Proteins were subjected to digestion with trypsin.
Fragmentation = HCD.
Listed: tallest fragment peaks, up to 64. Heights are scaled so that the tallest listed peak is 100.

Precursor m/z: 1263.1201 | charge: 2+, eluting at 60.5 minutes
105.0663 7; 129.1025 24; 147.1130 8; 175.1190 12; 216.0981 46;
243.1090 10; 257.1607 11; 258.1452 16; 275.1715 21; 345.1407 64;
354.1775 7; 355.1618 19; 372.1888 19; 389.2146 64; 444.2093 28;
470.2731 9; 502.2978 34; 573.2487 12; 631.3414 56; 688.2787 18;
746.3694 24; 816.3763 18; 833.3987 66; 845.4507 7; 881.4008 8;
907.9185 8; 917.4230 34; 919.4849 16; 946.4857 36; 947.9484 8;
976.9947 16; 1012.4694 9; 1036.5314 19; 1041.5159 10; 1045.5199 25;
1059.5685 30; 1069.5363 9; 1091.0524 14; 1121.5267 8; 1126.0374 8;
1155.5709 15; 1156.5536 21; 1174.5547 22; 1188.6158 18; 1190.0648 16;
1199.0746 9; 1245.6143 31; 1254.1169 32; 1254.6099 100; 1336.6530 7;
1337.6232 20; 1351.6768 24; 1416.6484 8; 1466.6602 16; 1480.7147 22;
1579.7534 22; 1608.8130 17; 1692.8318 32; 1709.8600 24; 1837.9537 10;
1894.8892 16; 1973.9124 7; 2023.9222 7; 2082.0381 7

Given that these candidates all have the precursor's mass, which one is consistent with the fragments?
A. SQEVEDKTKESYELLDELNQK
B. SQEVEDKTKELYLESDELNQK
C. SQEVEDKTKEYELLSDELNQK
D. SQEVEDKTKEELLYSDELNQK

Candidate C: SQEVEDKTKEYELLSDELNQK.

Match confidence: 99%
Peaks accounted for: y1 147.1130, y2 275.1715, y3 389.2146, y4 502.2978, y5 631.3414, y6 746.3694, y7 833.3987, y8 946.4857, y9 1059.5685, y10 1188.6158, y11 1351.6768, y12 1480.7147, y13 1608.8130, y14 1709.8600, y15 1837.9537, y15^2 919.4849, y16^2 976.9947, y17 2082.0381, y17^2 1041.5159, y18^2 1091.0524, y19^2 1155.5709, b2 216.0981, b3 345.1407, b4 444.2093, b5 573.2487, b6 688.2787, b7 816.3763, b8 917.4230, b9 1045.5199, b10 1174.5547, b11 1337.6232, b12 1466.6602, b13 1579.7534, b14 1692.8318, b16 1894.8892, b16^2 947.9484, b17 2023.9222, b17^2 1012.4694, b19^2 1126.0374, b20^2 1190.0648, y1-18 129.1025, y2-18 257.1607, y2-17 258.1452, y3-17 372.1888, b10-18 1156.5536, prec-18^2 1254.1169, prec-17^2 1254.6099, int NQ 243.1090